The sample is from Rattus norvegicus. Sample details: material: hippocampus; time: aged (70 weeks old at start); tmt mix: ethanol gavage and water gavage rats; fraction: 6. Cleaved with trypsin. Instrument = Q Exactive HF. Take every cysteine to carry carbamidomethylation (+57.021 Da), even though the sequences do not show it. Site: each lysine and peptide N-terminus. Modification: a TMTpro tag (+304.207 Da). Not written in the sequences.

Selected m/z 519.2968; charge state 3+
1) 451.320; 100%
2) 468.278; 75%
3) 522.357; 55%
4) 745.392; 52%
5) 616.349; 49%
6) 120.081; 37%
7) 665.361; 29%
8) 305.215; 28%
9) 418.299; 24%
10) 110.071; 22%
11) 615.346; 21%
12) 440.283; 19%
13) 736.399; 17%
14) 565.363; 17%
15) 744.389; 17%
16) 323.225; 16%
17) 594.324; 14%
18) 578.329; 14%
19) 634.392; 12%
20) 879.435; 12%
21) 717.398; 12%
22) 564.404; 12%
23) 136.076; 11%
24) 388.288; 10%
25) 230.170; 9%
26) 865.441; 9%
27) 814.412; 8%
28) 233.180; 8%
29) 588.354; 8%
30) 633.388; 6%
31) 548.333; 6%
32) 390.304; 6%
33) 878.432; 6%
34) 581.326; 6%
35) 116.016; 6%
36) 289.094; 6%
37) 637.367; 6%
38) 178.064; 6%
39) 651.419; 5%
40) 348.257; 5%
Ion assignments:
305.215	tag ion
390.304	a1
418.299	b1
451.320	y1
548.333	y2-NH3
565.363	y2
578.329	b2
745.392	b4-H2O
878.432	b5
Match: LCGQDLNK
Confidence in the match: 99%
Monoisotopic mass: 1554.8685 Da
Cleavages seen: 5 of 7
Source protein: UDP-N-acetylglucosamine--dolichyl-phosphate N-acetylglucosaminephosphotransferase (Dpagt1, Q6P4Z8)
Residues: 43-50
Protein's organism: Rattus norvegicus
Order not shown by the fragments: G3-D5